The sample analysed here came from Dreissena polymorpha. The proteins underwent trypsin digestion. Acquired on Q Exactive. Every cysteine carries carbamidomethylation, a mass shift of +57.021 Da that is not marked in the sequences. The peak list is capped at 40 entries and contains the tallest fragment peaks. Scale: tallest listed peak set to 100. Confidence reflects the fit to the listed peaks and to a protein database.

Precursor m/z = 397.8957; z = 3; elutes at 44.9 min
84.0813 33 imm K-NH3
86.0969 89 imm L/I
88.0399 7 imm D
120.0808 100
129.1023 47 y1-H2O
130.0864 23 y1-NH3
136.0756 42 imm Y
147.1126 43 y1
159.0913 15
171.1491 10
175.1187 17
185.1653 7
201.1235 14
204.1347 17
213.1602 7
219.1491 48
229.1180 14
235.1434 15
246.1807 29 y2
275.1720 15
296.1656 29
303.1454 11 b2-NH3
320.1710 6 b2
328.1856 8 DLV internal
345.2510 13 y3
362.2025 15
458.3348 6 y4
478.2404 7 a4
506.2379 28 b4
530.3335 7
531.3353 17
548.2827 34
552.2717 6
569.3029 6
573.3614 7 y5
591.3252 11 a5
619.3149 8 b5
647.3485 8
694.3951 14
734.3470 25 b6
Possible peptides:
1. YREGLDLVVK (high)
PTMs: none; Elemental formula: C54H90N14O16; Mass error: -0.5 ppm; Share of listed intensity explained: 52%; Observed mass: 1190.665 Da; Order taken from the database: Y1-R2, E3-G4
Likely interfering peptide: FVWSAGK, 2+, precursor 397.71. Ions: y2 204.1347, y3 275.1720, y4 362.2025, y5 548.2827, y6 647.3485